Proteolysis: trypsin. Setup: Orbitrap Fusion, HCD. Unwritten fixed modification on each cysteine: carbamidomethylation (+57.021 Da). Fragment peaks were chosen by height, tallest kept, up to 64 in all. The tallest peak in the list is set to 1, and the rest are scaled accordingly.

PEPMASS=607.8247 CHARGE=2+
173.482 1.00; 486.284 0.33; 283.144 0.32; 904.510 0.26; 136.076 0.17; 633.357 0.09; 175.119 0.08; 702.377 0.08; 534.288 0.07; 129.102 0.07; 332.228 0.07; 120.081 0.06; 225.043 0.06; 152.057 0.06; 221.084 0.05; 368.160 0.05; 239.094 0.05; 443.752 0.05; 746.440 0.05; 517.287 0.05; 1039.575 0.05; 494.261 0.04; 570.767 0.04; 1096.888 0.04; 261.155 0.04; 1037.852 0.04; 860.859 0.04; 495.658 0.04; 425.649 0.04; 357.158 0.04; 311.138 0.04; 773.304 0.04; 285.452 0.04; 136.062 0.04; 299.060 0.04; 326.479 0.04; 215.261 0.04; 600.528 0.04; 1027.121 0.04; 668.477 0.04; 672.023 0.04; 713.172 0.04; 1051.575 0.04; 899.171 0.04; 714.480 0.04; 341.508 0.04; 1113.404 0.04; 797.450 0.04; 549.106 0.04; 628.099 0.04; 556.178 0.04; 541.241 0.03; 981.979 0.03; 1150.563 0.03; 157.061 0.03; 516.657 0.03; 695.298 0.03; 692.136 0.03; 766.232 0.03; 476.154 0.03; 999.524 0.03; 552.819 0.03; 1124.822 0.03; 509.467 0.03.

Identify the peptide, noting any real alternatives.
YFGTLVSDGKK, high, 99%

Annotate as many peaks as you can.
imm F: 120.081
y1-H2O: 129.102
imm Y: 136.076
a2: 283.144
b2: 311.138
y3: 332.228
b3: 368.160
y9-H2O++: 443.752
y10-H2O++: 517.287
y5: 534.288
y6: 633.357
y7: 746.440
y9: 904.510
y10: 1051.575

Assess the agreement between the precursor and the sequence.
The calculated m/z comes out at 607.8244, for an error of +0.5 ppm.

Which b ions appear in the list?
b2 and b3.